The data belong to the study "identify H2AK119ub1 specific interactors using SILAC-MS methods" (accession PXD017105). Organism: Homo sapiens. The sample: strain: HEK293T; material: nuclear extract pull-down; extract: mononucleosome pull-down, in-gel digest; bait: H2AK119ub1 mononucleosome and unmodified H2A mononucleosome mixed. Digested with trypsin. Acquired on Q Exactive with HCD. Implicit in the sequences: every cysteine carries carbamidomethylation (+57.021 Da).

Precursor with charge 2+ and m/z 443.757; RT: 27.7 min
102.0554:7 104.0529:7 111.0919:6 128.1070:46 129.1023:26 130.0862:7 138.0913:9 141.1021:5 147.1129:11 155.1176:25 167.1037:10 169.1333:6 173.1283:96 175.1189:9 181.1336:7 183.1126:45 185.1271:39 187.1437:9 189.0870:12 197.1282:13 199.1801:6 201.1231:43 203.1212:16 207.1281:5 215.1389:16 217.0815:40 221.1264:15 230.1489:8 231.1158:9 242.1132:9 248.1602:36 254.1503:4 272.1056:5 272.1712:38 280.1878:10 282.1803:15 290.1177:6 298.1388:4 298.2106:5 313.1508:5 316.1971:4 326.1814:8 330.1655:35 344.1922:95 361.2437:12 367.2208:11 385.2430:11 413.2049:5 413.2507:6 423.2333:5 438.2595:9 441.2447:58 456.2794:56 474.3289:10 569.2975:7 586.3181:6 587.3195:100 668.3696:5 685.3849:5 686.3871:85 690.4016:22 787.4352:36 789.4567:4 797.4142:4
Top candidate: VTVMASLR[Label:13C(6)15N(4)] (99%)
Monoisotopic mass: 885.4981 Da; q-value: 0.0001; Source protein: DNA-dependent protein kinase catalytic subunit (PRKDC, P78527); Position in protein: 3726-3733; Stretches of unproven order: none
Annotated peaks: 587.3195 y5, 173.1283 a2, 686.3871 y6, 456.2794 y4, 183.1126 b2-H2O, 201.1231 b2, 185.1271 y1, 787.4352 y7, 203.1212 VM-CO internal, 282.1803 b3-H2O, 385.2430 y3, 231.1158 VM internal, 104.0529 imm. M, 290.1177 MAS internal, 272.1056 MAS-H2O internal, 298.2106 y2